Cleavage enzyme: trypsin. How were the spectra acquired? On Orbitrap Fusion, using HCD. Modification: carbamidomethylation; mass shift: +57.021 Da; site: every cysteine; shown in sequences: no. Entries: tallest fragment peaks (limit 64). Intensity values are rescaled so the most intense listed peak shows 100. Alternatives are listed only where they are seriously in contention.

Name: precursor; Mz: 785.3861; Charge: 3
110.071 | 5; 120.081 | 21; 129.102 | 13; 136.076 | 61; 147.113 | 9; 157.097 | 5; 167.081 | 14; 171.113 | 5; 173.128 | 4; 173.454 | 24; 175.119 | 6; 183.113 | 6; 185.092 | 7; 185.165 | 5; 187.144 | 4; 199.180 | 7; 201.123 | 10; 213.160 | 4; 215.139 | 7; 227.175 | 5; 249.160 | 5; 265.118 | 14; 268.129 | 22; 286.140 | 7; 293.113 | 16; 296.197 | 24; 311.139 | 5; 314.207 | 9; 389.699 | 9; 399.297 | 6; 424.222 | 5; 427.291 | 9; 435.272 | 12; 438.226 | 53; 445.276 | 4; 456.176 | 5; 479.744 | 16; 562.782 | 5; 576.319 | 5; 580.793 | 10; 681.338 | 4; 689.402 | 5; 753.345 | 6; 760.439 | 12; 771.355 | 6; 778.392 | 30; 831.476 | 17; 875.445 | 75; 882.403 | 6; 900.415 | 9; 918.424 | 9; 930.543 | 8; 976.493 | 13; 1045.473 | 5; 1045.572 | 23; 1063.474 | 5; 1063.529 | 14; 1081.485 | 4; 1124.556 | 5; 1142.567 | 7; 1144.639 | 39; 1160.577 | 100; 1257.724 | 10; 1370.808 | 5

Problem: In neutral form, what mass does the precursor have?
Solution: Neutral mass: 2353.136 Da; formula: (m/z − 1.00728) × 3.

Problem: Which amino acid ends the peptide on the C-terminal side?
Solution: R = arginine.

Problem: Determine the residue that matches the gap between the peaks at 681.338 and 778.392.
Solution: The spacing comes out at 97.054. That corresponds to proline (P), residue mass 97.053.

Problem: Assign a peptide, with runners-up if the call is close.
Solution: YEYTTLFYIPSTPPMDLFR
Assignment confidence: very high

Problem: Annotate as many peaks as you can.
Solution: 120.081 [imm F] | 136.076 [imm Y] | 157.097 [int(PS-CO)] | 167.081 [int(PS-H2O)] | 175.119 [y1] | 185.092 [int(PS)] | 187.144 [int(TL-CO)] | 215.139 [int(TL)] | 265.118 [a2] | 268.129 [int(PST-H2O)] | 286.140 [int(PST)] | 293.113 [b2] | 311.139 [int(FY)] | 389.699 [y6++] | 424.222 [int(LFY)] | 435.272 [y3] | 438.226 [y7++] | 456.176 [b3] | 479.744 [y8-H2O++] | 580.793 [y10++] | 681.338 [y5] | 753.345 [b6-H2O] | 771.355 [b6] | 778.392 [y6] | 875.445 [y7] | 900.415 [b7-H2O] | 918.424 [b7] | 976.493 [y8] | 1063.474 [b8-H2O] | 1063.529 [y9] | 1081.485 [b8] | 1142.567 [y10-H2O] | 1160.577 [y10]

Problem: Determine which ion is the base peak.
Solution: The ion observed at m/z 1160.577 is y10. It represents the last 10 residues (PSTPPMDLFR), charge 1+.

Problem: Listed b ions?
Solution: b2, b3, b6, b7 and b8.